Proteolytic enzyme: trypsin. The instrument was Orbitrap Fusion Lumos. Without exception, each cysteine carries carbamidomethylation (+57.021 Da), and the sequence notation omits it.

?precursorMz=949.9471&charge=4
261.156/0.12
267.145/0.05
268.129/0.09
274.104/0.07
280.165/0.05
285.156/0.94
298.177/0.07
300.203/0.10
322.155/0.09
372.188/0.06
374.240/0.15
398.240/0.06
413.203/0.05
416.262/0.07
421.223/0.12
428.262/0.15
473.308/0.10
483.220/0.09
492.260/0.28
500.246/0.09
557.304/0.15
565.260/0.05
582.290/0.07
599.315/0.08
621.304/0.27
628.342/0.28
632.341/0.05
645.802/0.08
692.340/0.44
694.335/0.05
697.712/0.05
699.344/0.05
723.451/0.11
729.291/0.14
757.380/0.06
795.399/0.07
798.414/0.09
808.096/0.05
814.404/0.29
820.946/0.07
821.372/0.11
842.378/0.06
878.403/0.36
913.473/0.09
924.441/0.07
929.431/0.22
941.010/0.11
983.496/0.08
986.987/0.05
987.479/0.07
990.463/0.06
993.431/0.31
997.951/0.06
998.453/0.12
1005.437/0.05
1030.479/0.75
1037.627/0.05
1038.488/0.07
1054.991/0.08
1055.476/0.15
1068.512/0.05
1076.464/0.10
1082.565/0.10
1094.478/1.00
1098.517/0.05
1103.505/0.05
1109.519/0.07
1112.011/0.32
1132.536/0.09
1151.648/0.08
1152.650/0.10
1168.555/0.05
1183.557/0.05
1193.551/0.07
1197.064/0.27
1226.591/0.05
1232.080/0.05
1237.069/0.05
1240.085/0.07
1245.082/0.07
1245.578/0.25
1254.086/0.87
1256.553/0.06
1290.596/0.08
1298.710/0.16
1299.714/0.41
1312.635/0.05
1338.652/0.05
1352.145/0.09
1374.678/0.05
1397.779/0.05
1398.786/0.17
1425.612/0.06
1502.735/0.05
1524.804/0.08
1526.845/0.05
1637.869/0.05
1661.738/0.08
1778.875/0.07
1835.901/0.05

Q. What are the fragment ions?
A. 322.155 is y2, 421.223 is y3, 492.260 is y4, 621.304 is y5, 692.340 is y6, 878.403 is y8, 993.431 is y9, 1094.478 is y10, 1193.551 is y11, 1290.596 is y12, 645.802 is y12++, 1661.738 is y15, 285.156 is b3, 398.240 is b4, 983.496 is b9, 1082.565 is b10, 1374.678 is b12, 1502.735 is b13, 1778.875 is b15, 1835.901 is b16, 986.987 is b17++, 1068.512 is b18++, 1132.536 is b19++, 1197.064 is b20++, 1254.086 is b21++, 1352.145 is b23++, 428.262 is y4-CH4SO, 557.304 is y5-CH4SO, 628.342 is y6-CH4SO, 757.380 is y7-CH4SO, 814.404 is y8-CH4SO, 929.431 is y9-CH4SO, 1030.479 is y10-CH4SO, 1076.464 is y10-H2O, 267.145 is b3-H2O, 268.129 is b3-NH3, 582.290 is b6-H2O, 1245.082 is b21-H2O++, 1245.578 is b21-NH3++, 274.104 is internal TDG, 280.165 is internal PVT-H2O, 298.177 is internal PVT, 413.203 is internal PVTD

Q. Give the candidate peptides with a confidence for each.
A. NGIIDSFVHVYEQYIGHYQENPVTDGEAEAVM[Oxidation]R [almost certain]

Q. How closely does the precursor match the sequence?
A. The theoretical m/z is 949.9442, which gives an error of +3.1 ppm.

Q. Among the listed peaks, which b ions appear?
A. b3, b4, b9, b10, b12, b13, b15, b16, b17, b18, b19, b20, b21 and b23.

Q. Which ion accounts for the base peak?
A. That peak, m/z 1094.478, is y10: the last 10 residues (TDGEAEAVMR), charge 1+.